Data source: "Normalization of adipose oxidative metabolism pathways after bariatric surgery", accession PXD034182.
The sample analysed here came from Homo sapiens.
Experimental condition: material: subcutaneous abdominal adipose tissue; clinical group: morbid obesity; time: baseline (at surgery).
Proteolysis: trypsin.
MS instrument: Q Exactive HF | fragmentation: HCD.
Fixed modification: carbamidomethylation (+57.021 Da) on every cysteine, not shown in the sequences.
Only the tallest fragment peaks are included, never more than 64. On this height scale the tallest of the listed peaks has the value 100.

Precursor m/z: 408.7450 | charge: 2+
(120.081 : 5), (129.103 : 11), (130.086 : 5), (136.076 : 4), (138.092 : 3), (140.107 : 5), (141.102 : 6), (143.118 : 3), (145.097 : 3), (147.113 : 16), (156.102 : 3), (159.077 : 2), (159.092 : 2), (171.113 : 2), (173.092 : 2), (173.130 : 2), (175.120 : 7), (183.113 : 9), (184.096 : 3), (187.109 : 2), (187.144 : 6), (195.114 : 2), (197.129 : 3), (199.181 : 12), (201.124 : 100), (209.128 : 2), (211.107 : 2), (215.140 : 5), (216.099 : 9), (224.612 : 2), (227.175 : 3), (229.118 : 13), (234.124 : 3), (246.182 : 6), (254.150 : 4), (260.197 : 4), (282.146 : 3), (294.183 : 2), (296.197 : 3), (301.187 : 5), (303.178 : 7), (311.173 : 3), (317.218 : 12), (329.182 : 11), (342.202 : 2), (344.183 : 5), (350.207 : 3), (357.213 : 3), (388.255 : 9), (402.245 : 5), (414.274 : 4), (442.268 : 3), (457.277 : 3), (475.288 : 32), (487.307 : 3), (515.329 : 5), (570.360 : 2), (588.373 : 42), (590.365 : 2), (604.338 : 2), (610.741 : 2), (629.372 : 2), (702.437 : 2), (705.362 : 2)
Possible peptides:
- DLISAGLK (secure)
Modified residues: none
Elemental formula: C36H65N9O12
Error: +0.2 ppm
Matched intensity: 66%
Backbone bonds with an ion: 6 of 7
Taxon: Homo sapiens
Annotation:
(120.081 : 5) none, (129.103 : 11) y1-18, (130.086 : 5) y1-17, (136.076 : 4) none, (138.092 : 3) none, (140.107 : 5) none, (141.102 : 6) none, (143.118 : 3) internal-GL-28, (145.097 : 3) none, (147.113 : 16) y1, (156.102 : 3) none, (159.077 : 2) internal-SA, (159.092 : 2) none, (171.113 : 2) internal-GL, (173.092 : 2) none, (173.130 : 2) none, (175.120 : 7) none, (183.113 : 9) none, (184.096 : 3) none, (187.109 : 2) none, (187.144 : 6) none, (195.114 : 2) none, (197.129 : 3) none, (199.181 : 12) internal-LI-28, (201.124 : 100) a2, (209.128 : 2) none, (211.107 : 2) b2-18, (215.140 : 5) none, (216.099 : 9) internal-SAG, (224.612 : 2) none, (227.175 : 3) internal-LI, (229.118 : 13) b2, (234.124 : 3) none, (246.182 : 6) none, (254.150 : 4) none, (260.197 : 4) y2, (282.146 : 3) none, (294.183 : 2) none, (296.197 : 3) none, (301.187 : 5) none, (303.178 : 7) none, (311.173 : 3) none, (317.218 : 12) y3, (329.182 : 11) internal-ISAG, (342.202 : 2) b3, (344.183 : 5) none, (350.207 : 3) none, (357.213 : 3) none, (388.255 : 9) y4, (402.245 : 5) none, (414.274 : 4) none, (442.268 : 3) none, (457.277 : 3) y5-18, (475.288 : 32) y5, (487.307 : 3) none, (515.329 : 5) none, (570.360 : 2) y6-18, (588.373 : 42) y6, (590.365 : 2) none, (604.338 : 2) none, (610.741 : 2) none, (629.372 : 2) none, (702.437 : 2) none, (705.362 : 2) none